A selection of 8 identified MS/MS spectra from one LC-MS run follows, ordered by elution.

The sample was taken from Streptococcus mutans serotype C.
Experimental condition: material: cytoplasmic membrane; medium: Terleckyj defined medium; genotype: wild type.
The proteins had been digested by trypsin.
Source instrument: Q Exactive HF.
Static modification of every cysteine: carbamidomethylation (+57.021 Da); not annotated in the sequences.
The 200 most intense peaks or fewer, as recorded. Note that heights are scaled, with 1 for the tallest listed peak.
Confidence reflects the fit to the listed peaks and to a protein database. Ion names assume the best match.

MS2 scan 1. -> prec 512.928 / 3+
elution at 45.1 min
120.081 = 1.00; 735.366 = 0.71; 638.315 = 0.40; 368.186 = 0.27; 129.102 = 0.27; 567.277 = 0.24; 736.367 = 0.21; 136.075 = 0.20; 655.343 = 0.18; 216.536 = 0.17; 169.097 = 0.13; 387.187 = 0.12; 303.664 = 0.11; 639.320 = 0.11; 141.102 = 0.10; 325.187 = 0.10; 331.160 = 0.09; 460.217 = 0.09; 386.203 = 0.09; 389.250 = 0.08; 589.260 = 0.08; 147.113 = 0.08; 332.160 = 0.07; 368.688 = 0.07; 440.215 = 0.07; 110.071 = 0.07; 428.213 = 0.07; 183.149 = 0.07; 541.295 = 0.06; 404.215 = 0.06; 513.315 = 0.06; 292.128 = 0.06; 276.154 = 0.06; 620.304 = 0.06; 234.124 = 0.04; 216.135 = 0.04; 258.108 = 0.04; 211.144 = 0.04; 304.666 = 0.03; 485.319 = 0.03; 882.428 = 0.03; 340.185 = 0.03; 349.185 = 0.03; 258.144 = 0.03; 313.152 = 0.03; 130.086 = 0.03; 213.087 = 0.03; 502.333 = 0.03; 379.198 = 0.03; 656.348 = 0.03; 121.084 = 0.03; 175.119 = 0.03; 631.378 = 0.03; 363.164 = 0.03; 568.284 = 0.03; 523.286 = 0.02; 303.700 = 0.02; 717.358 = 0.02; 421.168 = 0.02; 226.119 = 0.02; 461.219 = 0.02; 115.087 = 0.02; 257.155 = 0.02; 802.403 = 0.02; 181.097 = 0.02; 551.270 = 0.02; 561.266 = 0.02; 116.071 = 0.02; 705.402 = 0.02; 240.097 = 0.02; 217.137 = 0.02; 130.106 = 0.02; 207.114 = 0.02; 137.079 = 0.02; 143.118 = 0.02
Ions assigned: 147.11 -> y1, 276.15 -> y2, 404.22 -> y3, 567.28 -> y4, 638.32 -> y5, 735.37 -> y6, 368.19 -> y6²⁺, 882.43 -> y7, 216.14 -> b2, 331.16 -> b3, 428.21 -> b4, 541.30 -> b5, 655.34 -> b6, 802.40 -> b7, 129.10 -> y1-H2O, 130.09 -> y1-NH3, 258.14 -> y2-H2O, 386.20 -> y3-H2O, 387.19 -> y3-NH3, 620.30 -> y5-H2O, 717.36 -> y6-H2O, 313.15 -> b3-H2O, 523.29 -> b5-H2O, 141.10 -> internal PA-CO, 169.10 -> internal PA, 183.15 -> internal PL-CO, 211.14 -> internal PL, 213.09 -> internal DP, 240.10 -> internal QE-H2O, 258.11 -> internal QE, 292.13 -> internal YQ, 325.19 -> internal PLN, 332.16 -> internal PAY, 363.16 -> internal AYQ, 421.17 -> internal YQE, 440.22 -> internal DPLN, 460.22 -> internal PAYQ, 589.26 -> internal PAYQE, 120.08 -> immonium F, 136.08 -> immonium Y, 121.08 -> immonium F iso1, 130.11 -> y1-H2O iso1, 137.08 -> immonium Y iso1, 368.69 -> y6²⁺ iso1, 461.22 -> internal PAYQ iso1, 568.28 -> y4 iso1, 639.32 -> y5 iso1, 656.35 -> b6 iso1, 736.37 -> y6 iso1
Ranking:
- SKDPLNFPAYQEK (0.99)
Mods: none; Molecular formula: C70H105N17O22; Calculated monoisotopic mass: 1535.7620 Da

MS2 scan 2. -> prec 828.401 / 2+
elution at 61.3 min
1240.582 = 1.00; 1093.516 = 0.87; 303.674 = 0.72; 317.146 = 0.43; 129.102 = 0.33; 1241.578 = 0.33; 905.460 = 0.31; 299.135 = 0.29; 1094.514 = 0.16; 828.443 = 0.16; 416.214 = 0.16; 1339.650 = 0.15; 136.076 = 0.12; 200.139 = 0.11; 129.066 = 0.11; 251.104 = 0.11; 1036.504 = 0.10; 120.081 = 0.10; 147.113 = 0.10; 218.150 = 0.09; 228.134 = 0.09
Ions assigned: 147.11 -> y1, 905.46 -> y8, 1036.50 -> y9, 1093.52 -> y10, 1240.58 -> y11, 1339.65 -> y12, 317.15 -> b3, 416.21 -> b4, 129.10 -> y1-H2O, 299.14 -> b3-H2O, 200.14 -> internal QV-CO, 228.13 -> internal QV, 120.08 -> immonium F, 1094.51 -> y10 iso1, 1241.58 -> y11 iso1
Ranking:
- TSQVFGMTQETLGEK (0.90)
Mods: none; Molecular formula: C70H114N18O26S; Calculated monoisotopic mass: 1654.7872 Da

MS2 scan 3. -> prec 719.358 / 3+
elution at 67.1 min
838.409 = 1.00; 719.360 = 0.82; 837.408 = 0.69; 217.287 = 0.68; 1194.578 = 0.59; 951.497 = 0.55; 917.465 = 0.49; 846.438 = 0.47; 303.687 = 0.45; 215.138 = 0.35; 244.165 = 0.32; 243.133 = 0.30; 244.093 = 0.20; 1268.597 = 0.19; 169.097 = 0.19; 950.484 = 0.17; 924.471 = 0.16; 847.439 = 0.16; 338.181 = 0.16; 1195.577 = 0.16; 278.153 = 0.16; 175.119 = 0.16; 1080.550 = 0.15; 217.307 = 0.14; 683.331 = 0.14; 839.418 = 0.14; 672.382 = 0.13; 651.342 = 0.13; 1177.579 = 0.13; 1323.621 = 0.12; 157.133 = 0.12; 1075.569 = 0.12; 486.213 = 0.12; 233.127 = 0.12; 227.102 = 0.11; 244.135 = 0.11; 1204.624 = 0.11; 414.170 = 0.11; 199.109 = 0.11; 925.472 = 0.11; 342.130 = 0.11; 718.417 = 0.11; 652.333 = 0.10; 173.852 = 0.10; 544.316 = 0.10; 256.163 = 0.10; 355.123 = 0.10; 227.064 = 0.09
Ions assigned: 175.12 -> y1, 544.32 -> y5, 672.38 -> y6, 846.44 -> y8, 917.47 -> y9, 1080.55 -> y10, 1177.58 -> y11, 215.14 -> b2, 719.36 -> precursor³⁺, 847.44 -> y8 iso1
Ranking:
- LTEGTSYINPYASSQIANAR (0.90)
Mods: none; Molecular formula: C93H146N26O33; Calculated monoisotopic mass: 2155.0546 Da

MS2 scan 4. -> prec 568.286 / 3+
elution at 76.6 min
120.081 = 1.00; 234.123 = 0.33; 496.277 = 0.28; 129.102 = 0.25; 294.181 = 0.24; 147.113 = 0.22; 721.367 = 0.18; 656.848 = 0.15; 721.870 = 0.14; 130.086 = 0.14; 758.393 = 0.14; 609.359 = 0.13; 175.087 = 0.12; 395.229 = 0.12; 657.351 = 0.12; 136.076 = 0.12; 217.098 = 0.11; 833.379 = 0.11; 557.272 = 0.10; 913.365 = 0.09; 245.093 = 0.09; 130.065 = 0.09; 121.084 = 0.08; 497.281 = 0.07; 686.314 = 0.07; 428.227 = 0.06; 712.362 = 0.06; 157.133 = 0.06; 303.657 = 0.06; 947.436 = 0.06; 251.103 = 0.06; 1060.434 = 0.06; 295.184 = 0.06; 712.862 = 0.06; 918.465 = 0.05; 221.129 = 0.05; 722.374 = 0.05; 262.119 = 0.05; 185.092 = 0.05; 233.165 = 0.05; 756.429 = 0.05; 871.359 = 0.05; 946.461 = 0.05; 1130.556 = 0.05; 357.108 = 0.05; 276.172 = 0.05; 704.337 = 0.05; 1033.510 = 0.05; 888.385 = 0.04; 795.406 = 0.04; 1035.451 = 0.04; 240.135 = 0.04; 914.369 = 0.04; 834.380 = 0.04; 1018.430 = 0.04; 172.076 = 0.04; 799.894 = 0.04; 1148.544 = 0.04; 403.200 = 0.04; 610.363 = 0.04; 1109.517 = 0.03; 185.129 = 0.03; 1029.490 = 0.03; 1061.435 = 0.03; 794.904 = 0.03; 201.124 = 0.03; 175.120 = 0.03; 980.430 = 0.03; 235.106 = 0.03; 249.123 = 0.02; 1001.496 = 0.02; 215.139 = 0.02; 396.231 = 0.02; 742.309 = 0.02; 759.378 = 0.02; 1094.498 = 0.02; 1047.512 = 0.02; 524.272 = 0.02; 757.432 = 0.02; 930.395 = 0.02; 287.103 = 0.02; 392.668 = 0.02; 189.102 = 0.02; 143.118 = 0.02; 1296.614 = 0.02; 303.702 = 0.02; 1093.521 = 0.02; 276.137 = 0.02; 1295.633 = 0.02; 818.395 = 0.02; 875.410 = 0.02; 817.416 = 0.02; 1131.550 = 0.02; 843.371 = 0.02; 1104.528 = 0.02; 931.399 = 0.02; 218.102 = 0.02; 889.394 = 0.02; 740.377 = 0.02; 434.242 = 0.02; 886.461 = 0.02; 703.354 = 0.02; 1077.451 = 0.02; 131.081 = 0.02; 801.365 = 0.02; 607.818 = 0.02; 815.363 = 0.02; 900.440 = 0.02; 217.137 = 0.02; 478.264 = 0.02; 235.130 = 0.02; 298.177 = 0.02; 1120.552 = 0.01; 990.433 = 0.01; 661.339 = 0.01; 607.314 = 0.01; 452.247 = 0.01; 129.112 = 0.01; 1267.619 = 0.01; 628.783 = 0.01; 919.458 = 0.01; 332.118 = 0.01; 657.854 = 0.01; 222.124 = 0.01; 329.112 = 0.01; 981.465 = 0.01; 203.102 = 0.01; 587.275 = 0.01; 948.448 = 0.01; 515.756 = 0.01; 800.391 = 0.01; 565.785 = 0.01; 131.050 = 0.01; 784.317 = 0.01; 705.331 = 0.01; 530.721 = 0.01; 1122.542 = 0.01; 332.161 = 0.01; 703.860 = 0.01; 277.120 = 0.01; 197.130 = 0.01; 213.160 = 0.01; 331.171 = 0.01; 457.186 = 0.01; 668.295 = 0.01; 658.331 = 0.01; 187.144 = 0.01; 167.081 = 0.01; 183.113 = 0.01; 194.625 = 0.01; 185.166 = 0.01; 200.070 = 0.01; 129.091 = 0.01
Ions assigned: 147.11 -> y1, 294.18 -> y2, 395.23 -> y3, 496.28 -> y4, 609.36 -> y5, 756.43 -> y6, 607.31 -> y10²⁺, 656.85 -> y11²⁺, 721.37 -> y12²⁺, 794.90 -> y13²⁺, 262.12 -> b2, 703.35 -> b6, 1094.50 -> b9, 129.10 -> y1-H2O, 130.09 -> y1-NH3, 276.17 -> y2-H2O, 478.26 -> y4-H2O, 712.36 -> y12-H2O²⁺, 245.09 -> b2-NH3, 930.40 -> b8-NH3, 234.12 -> a2, 185.09 -> internal TT-H2O, 187.14 -> internal IT-CO, 197.13 -> internal IT-H2O, 203.10 -> internal TT, 215.14 -> internal IT, 221.13 -> internal TF-CO, 249.12 -> internal TF, 277.12 -> internal FE, 428.23 -> internal VRGD, 120.08 -> immonium F, 129.11 -> immonium R, 121.08 -> immonium F iso1, 235.13 -> a2 iso1, 295.18 -> y2 iso1, 396.23 -> y3 iso1, 497.28 -> y4 iso1, 607.82 -> y10²⁺ iso1, 610.36 -> y5 iso1, 657.35 -> y11²⁺ iso1, 657.85 -> y11²⁺ iso2, 712.86 -> y12-H2O²⁺ iso1, 721.87 -> y12²⁺ iso1, 722.37 -> y12²⁺ iso2, 757.43 -> y6 iso1, 795.41 -> y13²⁺ iso1, 931.40 -> b8-NH3 iso1
Ranking:
- NFEVRGDEFITTFK (0.99)
Mods: none; Molecular formula: C78H115N19O24; Calculated monoisotopic mass: 1701.8362 Da

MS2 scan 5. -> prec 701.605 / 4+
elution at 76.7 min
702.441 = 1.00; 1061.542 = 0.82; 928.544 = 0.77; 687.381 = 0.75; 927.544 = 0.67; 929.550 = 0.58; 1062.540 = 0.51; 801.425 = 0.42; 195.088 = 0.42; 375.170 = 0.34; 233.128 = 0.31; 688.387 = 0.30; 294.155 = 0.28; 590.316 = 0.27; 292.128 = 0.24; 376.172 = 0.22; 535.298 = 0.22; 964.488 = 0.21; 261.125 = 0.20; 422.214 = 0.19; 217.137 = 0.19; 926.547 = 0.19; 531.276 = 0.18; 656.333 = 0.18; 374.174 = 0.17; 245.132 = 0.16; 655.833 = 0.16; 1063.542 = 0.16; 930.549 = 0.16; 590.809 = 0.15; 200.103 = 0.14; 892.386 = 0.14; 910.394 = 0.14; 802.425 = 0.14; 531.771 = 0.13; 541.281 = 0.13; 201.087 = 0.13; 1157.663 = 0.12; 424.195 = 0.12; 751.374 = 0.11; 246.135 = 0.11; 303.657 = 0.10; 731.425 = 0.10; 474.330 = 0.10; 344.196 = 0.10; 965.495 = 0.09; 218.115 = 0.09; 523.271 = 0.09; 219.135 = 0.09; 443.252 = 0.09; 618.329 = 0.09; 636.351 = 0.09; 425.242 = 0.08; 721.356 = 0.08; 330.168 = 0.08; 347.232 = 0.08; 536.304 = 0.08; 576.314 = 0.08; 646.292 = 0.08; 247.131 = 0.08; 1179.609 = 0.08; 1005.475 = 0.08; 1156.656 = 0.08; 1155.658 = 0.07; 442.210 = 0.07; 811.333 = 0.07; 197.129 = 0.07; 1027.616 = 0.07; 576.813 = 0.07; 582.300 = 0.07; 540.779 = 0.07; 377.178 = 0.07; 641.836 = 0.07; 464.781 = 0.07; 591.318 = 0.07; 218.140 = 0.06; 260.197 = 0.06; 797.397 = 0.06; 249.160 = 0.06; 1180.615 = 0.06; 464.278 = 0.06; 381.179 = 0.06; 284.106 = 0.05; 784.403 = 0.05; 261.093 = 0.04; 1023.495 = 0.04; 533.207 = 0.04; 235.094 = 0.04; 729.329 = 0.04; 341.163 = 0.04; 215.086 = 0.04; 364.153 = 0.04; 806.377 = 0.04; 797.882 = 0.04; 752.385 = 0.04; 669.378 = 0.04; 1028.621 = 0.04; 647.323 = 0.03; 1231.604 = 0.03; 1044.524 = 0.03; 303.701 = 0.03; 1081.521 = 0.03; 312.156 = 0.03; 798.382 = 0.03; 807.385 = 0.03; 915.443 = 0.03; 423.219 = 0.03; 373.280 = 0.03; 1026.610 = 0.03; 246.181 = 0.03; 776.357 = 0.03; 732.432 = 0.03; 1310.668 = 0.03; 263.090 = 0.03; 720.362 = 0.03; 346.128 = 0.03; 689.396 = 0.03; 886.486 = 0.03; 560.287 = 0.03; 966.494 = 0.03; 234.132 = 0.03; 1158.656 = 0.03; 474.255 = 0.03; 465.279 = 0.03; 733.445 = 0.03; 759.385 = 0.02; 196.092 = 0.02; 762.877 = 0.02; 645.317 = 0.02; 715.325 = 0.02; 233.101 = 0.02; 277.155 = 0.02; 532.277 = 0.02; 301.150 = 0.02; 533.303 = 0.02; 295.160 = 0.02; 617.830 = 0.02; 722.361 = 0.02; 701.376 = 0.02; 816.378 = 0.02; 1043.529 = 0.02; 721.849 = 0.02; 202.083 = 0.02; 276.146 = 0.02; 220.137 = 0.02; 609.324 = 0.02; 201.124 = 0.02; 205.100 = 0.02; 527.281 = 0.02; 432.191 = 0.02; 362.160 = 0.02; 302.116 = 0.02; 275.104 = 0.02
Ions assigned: 246.18 -> y2, 347.23 -> y3, 533.30 -> y4, 687.38 -> y6, 344.20 -> y6²⁺, 801.43 -> y7, 964.49 -> y8, 1061.54 -> y9, 531.28 -> y9²⁺, 195.09 -> b2, 294.16 -> b3, 422.21 -> b4, 535.30 -> b5, 636.35 -> b6, 751.37 -> b7, 540.78 -> b10²⁺, 1179.61 -> b11, 590.32 -> b11²⁺, 1310.67 -> b12, 655.83 -> b12²⁺, 721.36 -> b13²⁺, 669.38 -> y6-H2O, 784.40 -> y7-NH3, 1043.53 -> y9-H2O, 1044.52 -> y9-NH3, 276.15 -> b3-H2O, 618.33 -> b6-H2O, 531.77 -> b10-H2O²⁺, 647.32 -> b12-NH3²⁺, 762.88 -> b14-H2O²⁺, 806.38 -> b15-H2O²⁺, 201.12 -> internal SI, 202.08 -> internal SN, 233.13 -> internal PY-CO, 235.09 -> internal MM-CO, 261.13 -> internal PY, 263.09 -> internal MM, 301.15 -> internal SNV, 312.16 -> internal ITD-H2O, 330.17 -> internal ITD, 341.16 -> internal PGW, 362.16 -> internal VMM, 432.19 -> internal SNVM, 442.21 -> internal PGWT, 541.28 -> internal PGWTV, 715.33 -> internal PYNPGW, 196.09 -> b2 iso1, 234.13 -> internal PY-CO iso1, 295.16 -> b3 iso1, 423.22 -> b4 iso1, 532.28 -> b10-H2O²⁺ iso1, 536.30 -> b5 iso1, 656.33 -> b12²⁺ iso1, 688.39 -> y6 iso1, 689.40 -> y6 iso2, 802.43 -> y7 iso1, 965.50 -> y8 iso1, 966.49 -> y8 iso2, 1062.54 -> y9 iso1, 1063.54 -> y9 iso2, 1180.62 -> b11 iso1
Ranking:
- GHVQITDKSNVMMTSIPYNPGWTVK (0.99)
Mods: none; Molecular formula: C124H195N33O37S2; Calculated monoisotopic mass: 2802.3833 Da

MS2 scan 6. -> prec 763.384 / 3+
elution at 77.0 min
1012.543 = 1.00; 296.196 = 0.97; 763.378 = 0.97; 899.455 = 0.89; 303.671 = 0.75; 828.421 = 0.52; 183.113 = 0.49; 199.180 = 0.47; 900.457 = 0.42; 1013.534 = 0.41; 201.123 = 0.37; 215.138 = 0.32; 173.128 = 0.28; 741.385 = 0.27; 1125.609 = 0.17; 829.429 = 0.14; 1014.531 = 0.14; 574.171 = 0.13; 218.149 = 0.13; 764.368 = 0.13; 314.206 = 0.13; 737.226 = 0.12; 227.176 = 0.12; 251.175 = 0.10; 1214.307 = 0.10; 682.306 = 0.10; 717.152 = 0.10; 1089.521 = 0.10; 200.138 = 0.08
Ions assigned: 218.15 -> y2, 741.39 -> y7, 828.42 -> y8, 899.46 -> y9, 1012.54 -> y10, 201.12 -> b2, 314.21 -> b3, 200.14 -> y2-H2O, 183.11 -> b2-H2O, 296.20 -> b3-H2O, 173.13 -> a2, 763.38 -> precursor³⁺, 199.18 -> internal LI-CO, 215.14 -> internal TL, 227.18 -> internal LI, 829.43 -> y8 iso1, 900.46 -> y9 iso1
Ranking:
- VTLIYDDNNDILASGSHLEAK (0.90)
Mods: none; Molecular formula: C99H158N26O36; Calculated monoisotopic mass: 2287.1332 Da

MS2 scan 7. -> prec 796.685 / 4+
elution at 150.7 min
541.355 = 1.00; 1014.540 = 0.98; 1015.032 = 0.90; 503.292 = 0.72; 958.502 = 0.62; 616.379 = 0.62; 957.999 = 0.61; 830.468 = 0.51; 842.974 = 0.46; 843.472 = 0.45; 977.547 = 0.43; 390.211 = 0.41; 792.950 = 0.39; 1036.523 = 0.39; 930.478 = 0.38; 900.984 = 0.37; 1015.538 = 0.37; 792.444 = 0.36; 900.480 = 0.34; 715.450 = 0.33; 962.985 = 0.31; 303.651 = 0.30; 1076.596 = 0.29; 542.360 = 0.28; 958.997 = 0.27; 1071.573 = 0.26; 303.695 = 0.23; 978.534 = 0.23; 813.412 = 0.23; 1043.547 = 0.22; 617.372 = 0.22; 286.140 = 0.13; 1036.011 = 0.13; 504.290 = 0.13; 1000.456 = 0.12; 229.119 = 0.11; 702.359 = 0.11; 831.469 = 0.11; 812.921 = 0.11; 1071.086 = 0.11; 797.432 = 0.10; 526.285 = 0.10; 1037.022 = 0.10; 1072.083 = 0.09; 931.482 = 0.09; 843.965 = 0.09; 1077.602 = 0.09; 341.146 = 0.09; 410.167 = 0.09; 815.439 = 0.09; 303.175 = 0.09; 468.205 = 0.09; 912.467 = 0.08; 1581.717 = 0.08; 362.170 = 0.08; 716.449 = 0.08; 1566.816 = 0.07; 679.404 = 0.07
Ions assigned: 541.36 -> y4, 679.40 -> y12²⁺, 792.44 -> y14²⁺, 842.97 -> y15²⁺, 900.48 -> y16²⁺, 958.00 -> y17²⁺, 1014.54 -> y18²⁺, 1071.09 -> y19²⁺, 702.36 -> b7, 815.44 -> b8, 930.48 -> b9, 1043.55 -> b10, 526.29 -> b5-H2O, 912.47 -> b9-H2O, 229.12 -> internal ID, 286.14 -> internal GID, 542.36 -> y4 iso1, 792.95 -> y14²⁺ iso1, 843.47 -> y15²⁺ iso1, 900.98 -> y16²⁺ iso1, 931.48 -> b9 iso1, 958.50 -> y17²⁺ iso1, 959.00 -> y17²⁺ iso2
Ranking:
- TLESLTGIDIIIDDTPEVVVLSGFDPIRR (0.90)
Mods: none; Molecular formula: C142H235N35O47; Calculated monoisotopic mass: 3182.7075 Da

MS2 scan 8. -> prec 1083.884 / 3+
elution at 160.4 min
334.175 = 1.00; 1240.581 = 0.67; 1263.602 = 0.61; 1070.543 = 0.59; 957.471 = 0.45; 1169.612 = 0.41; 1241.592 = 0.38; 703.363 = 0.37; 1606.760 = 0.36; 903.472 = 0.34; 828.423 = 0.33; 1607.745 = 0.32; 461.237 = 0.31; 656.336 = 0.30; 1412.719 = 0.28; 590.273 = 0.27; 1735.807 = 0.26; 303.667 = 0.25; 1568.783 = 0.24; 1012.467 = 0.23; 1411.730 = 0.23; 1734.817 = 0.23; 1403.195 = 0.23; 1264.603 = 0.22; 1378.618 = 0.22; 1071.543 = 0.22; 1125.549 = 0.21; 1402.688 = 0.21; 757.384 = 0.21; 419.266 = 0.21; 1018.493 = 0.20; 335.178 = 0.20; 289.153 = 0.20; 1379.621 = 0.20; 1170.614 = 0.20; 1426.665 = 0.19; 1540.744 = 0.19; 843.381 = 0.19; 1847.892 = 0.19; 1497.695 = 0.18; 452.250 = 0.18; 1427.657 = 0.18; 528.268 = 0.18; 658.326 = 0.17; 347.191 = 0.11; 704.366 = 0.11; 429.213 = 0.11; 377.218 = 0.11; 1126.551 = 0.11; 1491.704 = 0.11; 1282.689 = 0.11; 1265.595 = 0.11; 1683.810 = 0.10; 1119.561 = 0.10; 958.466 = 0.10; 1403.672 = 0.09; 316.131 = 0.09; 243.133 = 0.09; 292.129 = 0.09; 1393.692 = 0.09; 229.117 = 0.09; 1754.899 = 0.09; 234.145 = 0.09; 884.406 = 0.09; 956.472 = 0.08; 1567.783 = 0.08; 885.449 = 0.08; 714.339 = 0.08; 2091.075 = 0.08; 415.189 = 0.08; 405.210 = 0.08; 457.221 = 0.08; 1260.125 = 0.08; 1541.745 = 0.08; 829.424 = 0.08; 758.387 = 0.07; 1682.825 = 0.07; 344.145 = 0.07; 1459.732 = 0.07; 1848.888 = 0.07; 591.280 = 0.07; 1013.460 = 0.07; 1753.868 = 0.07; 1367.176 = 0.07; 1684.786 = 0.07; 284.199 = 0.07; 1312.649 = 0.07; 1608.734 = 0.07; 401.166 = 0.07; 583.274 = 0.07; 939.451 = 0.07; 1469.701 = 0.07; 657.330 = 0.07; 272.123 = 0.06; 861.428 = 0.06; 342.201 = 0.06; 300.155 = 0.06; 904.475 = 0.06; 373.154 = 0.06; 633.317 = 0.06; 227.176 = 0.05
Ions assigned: 347.19 -> y3, 461.24 -> y4, 590.27 -> y5, 703.36 -> y6, 903.47 -> y8, 452.25 -> y8²⁺, 1018.49 -> y9, 1119.56 -> y10, 1263.60 -> y12, 1378.62 -> y13, 1491.70 -> y14, 1606.76 -> y15, 1734.82 -> y16, 1847.89 -> y17, 334.18 -> b3, 633.32 -> b6, 861.43 -> b8, 885.45 -> y8-H2O, 1393.69 -> y25-NH3²⁺, 300.16 -> internal IAD, 342.20 -> internal VEL, 344.15 -> internal DVE, 401.17 -> internal DLDG, 429.21 -> internal ELW, 335.18 -> b3 iso1, 591.28 -> y5 iso1, 704.37 -> y6 iso1, 904.48 -> y8 iso1, 1264.60 -> y12 iso1, 1265.60 -> y12 iso2, 1379.62 -> y13 iso1, 1735.81 -> y16 iso1, 1848.89 -> y17 iso1
Ranking:
- YGLIADVELWEILKDLDGSTDSILENAEK (0.99)
Mods: none; Molecular formula: C145H229N33O51; Calculated monoisotopic mass: 3248.6340 Da
Likely also present: VSAERDPEQIDWAADGVEIVLEATGFFASK [z=3] - 234.15 -> y2, 656.34 -> y6, 757.38 -> y7, 828.42 -> y8, 884.41 -> b8, 1012.47 -> b9, 1070.54 -> y10, 1125.55 -> b10, 1169.61 -> y11, 1282.69 -> y12, 1411.73 -> y13, 1497.70 -> b13